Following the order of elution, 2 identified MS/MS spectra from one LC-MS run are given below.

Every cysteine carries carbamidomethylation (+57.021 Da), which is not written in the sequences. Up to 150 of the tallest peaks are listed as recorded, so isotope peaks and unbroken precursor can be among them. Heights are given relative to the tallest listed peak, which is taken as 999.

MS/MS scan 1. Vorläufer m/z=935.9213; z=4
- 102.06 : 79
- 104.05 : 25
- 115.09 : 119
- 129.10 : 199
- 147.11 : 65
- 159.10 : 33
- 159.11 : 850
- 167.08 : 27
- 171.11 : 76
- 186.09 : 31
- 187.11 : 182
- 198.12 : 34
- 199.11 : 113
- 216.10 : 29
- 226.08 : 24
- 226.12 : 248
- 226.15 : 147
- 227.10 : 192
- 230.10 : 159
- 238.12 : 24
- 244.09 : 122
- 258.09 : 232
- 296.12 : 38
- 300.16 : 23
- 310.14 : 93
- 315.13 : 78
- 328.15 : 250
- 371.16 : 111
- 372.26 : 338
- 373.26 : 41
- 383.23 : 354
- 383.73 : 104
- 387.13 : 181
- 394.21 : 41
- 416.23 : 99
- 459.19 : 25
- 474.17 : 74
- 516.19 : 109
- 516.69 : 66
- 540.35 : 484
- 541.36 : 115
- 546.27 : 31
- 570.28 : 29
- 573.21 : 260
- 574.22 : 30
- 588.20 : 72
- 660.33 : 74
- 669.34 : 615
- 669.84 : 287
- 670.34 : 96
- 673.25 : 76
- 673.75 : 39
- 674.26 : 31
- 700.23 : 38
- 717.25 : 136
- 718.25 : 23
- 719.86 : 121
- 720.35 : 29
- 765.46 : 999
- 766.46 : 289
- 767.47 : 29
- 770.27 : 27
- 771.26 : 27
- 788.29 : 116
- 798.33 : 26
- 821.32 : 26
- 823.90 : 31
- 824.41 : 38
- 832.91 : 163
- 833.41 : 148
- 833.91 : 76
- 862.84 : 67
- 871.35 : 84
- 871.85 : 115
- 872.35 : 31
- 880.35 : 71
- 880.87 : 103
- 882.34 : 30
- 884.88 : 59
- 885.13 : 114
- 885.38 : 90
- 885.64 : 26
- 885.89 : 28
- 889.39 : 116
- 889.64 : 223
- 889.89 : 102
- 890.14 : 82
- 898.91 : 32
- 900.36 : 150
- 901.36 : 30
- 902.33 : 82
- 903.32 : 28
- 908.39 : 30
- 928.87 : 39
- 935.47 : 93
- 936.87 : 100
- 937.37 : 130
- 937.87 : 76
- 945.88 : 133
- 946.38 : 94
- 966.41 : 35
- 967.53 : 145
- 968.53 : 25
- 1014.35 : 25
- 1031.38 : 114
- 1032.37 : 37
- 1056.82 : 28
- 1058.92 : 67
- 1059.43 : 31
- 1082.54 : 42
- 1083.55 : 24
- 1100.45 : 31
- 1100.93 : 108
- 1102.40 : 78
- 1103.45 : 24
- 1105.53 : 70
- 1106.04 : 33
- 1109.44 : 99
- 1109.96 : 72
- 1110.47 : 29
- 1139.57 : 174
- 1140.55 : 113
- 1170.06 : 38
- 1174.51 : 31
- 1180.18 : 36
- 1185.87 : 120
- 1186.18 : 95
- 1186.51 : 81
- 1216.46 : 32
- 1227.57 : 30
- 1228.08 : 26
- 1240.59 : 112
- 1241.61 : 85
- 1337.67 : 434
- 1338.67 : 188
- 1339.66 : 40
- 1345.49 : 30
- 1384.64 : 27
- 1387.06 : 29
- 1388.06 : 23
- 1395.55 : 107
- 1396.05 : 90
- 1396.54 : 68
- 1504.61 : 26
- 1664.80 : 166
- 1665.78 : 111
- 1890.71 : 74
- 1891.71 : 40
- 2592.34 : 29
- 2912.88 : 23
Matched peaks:
- y1 +K, 147.11
- y3 +PK, 372.26
- y5 +PA, 540.35
- y7 +PQ, 765.46
- y7++, 383.23
- y9 +SD, 967.53
- y10 +D, 1082.54
- y11 +G, 1139.57
- y11++, 570.28
- y13 +PT, 1337.67
- y13++, 669.34
- y14++ +T, 719.86
- y16 +PE, 1664.80
- y16++, 832.91
- y21++, 1105.53
- y22++ +E, 1170.06
- y30+++, 1056.82
- y33++++ +PCE, 889.39
- b2 +SV, 187.11
- y1-H2O, 129.10
- y13-H2O++, 660.33
- y16-H2O++, 823.90
- a2, 159.11
- TP-CO internal, 171.11
- AN internal, 186.09
- PQ-CO internal, 198.12
- TP internal, 199.11
- NE-CO internal, 216.10
- NE-H2O internal, 226.08
- PQ internal, 226.12
- PK internal, 226.15
- PE internal, 227.10
- PC-CO internal, 230.10
- NE internal, 244.09
- PC internal, 258.09
- TPT internal, 300.16
- PET-H2O internal, 310.14
- NEA internal, 315.13
- PET internal, 328.15
- PTGD internal, 371.16
- PCE internal, 387.13
- PQPA internal, 394.21
- PCES internal, 474.17
- PTGDSD internal, 573.21
- PCESNE internal, 717.25
- Imm-E, 102.06
- Imm-M, 104.05
- y3 13C, 373.26
- y7++ 13C, 383.73
- y5 13C, 541.36
- PTGDSD internal 13C, 574.22
- y13++ 13C, 669.84
- y13++ 13C2, 670.34
- PCESNE internal 13C, 718.25
- y7 13C, 766.46
- y7 13C2, 767.47
- y16++ 13C, 833.41
- y33++++ 13C, 889.64
- y33++++ 13C2, 889.89
- y33++++ 13C3, 890.14
- y9 13C, 968.53
- y13 13C, 1338.67
Candidate: SVPCESNEANEANEANKTMPETPTGDSDPQPAPKK
Posterior probability: 90%
Theoretical neutral mass: 3739.6578 Da

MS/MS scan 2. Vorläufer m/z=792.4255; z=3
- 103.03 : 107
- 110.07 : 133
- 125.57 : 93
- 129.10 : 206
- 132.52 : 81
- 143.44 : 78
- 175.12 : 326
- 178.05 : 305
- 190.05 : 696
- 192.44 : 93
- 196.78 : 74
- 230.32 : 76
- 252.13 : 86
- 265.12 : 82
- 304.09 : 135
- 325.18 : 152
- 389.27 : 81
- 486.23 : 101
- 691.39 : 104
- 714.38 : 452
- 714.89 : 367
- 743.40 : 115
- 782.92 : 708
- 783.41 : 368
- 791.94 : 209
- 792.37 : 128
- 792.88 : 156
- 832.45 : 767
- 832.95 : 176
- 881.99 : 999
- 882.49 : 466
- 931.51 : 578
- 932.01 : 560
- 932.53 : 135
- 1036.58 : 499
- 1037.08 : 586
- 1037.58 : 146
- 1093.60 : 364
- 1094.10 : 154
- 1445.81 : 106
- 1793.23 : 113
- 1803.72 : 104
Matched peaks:
- y1 +R, 175.12
- y14++, 714.38
- y15++ +H, 782.92
- y16++ +V, 832.45
- y17++ +V, 881.99
- y18++ +V, 931.51
- y20++ +PI, 1036.58
- y20+++, 691.39
- y21++ +N, 1093.60
- b1 +[Acetyl]-M[Oxidation], 190.05
- b2 +N, 304.09
- NPI internal, 325.18
- Imm-H, 110.07
- y14++ 13C, 714.89
- y16++ 13C, 832.95
- y17++ 13C, 882.49
- y18++ 13C, 932.01
- y20++ 13C, 1037.08
- y20++ 13C2, 1037.58
- y21++ 13C, 1094.10
Candidate: [Acetyl]-M[Oxidation]NPIVVVHGGGAGPISKDRKER
Posterior probability: 90%
Theoretical neutral mass: 2374.2539 Da

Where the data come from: Biological source: Homo sapiens. Digest: trypsin. Fragmentation type: HCD.